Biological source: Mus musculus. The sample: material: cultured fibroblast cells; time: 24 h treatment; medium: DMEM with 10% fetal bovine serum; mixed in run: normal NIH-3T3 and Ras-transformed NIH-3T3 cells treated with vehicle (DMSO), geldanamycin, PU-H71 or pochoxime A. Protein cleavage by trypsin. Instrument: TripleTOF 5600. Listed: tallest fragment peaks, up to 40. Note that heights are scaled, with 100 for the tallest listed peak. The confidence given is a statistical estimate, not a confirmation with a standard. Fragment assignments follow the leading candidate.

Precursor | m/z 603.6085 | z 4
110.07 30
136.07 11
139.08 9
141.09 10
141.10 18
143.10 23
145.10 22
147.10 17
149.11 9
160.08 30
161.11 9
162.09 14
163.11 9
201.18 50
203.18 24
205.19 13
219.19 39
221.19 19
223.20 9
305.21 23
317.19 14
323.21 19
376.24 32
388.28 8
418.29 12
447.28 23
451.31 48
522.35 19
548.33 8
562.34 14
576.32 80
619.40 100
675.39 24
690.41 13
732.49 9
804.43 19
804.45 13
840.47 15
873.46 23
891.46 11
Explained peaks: 619.40 y(3) | 576.32 b(3) | 451.31 y(1) | 376.24 b(1) | 675.39 b(4) | 305.21 whole tag | 873.46 b(6)-H2O | 447.28 b(2) | 522.35 y(2) | 804.43 b(5) | 840.47 b(10)++ | 562.34 internal K(itraq8)E | 891.46 b(6) | 732.49 y(4) | 548.33 a(3)
Ranking: {"(itraq8)-AAEVESVK(itraq8)EQLPAK(itraq8)": "99%"}
Modified residues: an iTRAQ 8-plex tag on the N-terminus, an iTRAQ 8-plex tag on K8 and an iTRAQ 8-plex tag on K14; Matched intensity: 50%; From protein: Microtubule-associated protein 4 (Map4, P27546); Observed mass: 2410.405 Da; Order not fixed by the main ion series: V7-Q10